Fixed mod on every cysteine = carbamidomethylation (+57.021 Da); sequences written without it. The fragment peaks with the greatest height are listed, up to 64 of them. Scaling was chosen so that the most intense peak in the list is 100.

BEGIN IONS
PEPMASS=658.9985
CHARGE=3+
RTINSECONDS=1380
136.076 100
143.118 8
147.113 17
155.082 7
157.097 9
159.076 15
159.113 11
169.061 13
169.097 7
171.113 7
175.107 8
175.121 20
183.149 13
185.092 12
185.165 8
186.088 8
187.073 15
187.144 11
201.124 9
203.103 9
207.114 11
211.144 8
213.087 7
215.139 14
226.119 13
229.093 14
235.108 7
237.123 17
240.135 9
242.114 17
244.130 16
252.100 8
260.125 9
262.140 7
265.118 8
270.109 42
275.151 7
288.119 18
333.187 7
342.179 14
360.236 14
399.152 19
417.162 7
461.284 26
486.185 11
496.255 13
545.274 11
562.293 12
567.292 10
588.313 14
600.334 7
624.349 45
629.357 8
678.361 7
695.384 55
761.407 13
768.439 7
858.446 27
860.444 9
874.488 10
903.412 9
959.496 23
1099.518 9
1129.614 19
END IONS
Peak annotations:
* 136.076 = immonium Y
* 143.118 = int GL-CO
* 147.113 = y1
* 159.076 = a2
* 169.061 = b2-H2O
* 171.113 = int GL
* 187.073 = b2
* 187.144 = int LT-CO
* 207.114 = int YA-CO
* 215.139 = int LT
* 235.108 = int YA
* 237.123 = int TY-CO
* 244.130 = int DK
* 260.125 = a3
* 265.118 = int TY
* 270.109 = b3-H2O
* 288.119 = b3
* 360.236 = y3
* 399.152 = b4-H2O
* 417.162 = b4
* 461.284 = y4
* 486.185 = b5-H2O
* 624.349 = y5
* 629.357 = y11²⁺
* 678.361 = y6-NH3
* 695.384 = y6
* 858.446 = y7
* 903.412 = b9
* 959.496 = y8
* 1099.518 = b11-H2O
* 1129.614 = y10
Suggested sequence: (fo)-SATESVDKGLTYAYTGRK
Certainty: 90%
Runners-up: none found
Chemical formula: C85H135N23O31
Error: +2.1 ppm
Cleavages seen: 13 of 17
Protein match: Large ribosomal subunit protein bL20 (rplT, A0A0K2G7B9)
Residues: 34-51
Species: Nitrospira moscoviensis
Neutral mass: 1973.974 Da
Stretches of unproven order: S1-A2, S5-D7, G16-R17

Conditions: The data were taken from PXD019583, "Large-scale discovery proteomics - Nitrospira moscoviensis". Sample species: Nitrospira moscoviensis. Enzyme: trypsin. The instrument was Q Exactive.